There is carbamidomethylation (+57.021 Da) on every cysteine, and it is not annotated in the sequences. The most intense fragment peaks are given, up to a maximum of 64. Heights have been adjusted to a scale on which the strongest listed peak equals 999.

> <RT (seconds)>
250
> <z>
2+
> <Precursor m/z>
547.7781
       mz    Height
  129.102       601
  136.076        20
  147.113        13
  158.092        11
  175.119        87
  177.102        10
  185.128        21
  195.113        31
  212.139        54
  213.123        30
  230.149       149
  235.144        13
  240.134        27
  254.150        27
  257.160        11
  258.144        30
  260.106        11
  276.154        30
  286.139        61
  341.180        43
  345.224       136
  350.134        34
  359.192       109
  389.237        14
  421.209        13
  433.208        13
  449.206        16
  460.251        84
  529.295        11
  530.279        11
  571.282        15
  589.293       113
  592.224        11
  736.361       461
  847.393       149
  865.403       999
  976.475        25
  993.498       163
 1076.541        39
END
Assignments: 175.12: y1 +R; 345.22: y3 +AV; 460.25: y4 +D; 589.29: y5 +E; 736.36: y6 +F; 865.40: y7 +E; 433.21: y7²⁺; 993.50: y8 +K; 230.15: b2 +TK; 359.19: b3 +E; 158.09: y1-NH3; 257.16: y2-NH3; 571.28: y5-H2O; 847.39: y7-H2O; 976.48: y8-NH3; 212.14: b2-H2O; 213.12: b2-NH3; 341.18: b3-H2O; 240.13: int(KE-H2O); 258.14: int(KE); 286.14: int(DAV)
Match: TKEFEDAVR, probability 0.99
Modified residues: none
Chemical formula: C47H75N13O17
Error: +1.1 ppm
Intensity explained: 75%
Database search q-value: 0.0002
Precursor neutral mass: 1093.542 Da
Order not shown by the fragments: A7-V8

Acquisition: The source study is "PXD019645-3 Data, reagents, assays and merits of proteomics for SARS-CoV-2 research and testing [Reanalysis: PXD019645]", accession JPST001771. The sample: material: cells. The protein sample was treated with trypsin for digestion. Mass spectrometer: Orbitrap Fusion Lumos.